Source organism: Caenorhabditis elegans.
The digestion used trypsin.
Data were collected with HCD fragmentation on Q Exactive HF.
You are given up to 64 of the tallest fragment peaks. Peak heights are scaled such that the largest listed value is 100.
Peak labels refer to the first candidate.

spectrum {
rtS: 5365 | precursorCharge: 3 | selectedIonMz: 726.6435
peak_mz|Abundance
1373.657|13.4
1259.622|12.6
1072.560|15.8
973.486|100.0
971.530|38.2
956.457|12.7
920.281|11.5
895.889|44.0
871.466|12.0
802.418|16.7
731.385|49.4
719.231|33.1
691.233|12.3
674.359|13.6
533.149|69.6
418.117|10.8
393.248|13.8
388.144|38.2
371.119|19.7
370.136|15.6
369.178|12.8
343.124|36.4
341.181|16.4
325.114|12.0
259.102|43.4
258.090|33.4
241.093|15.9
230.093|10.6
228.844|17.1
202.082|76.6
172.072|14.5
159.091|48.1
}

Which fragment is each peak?
393.248: y3 +FVK, 674.359: y6 +SGH, 731.385: y7 +G, 802.418: y8 +A, 973.486: y10 +GN, 1072.560: y11 +V, 1373.657: y13 +DW, 895.889: y16^2 +PC[Carbamidomethyl]C[Carbamidomethyl], 202.082: b2 +SN, 259.102: b3 +G, 388.144: b4 +E, 920.281: b8, 956.457: y10-17, 241.093: b3-18, 370.136: b4-18, 371.119: b4-17, 172.072: internal-NG, 230.093: internal-PC[Carbamidomethyl]-28, 258.090: internal-PC[Carbamidomethyl], 418.117: internal-PC[Carbamidomethyl]C[Carbamidomethyl], 533.149: internal-PC[Carbamidomethyl]C[Carbamidomethyl]D, 159.091: immonium W

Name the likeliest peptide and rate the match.
SNGEPC[Carbamidomethyl]C[Carbamidomethyl]DWVGNAGSGHFVK
Posterior probability: 99%

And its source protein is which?
6-phosphogluconate dehydrogenase, decarboxylating (T25B9.9, Q17761), residues 164 to 183.

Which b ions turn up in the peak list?
b2, b3, b4 and b8.

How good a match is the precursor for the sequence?
Calc. m/z 726.6424, error +1.5 ppm.

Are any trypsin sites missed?
The peptide contains none.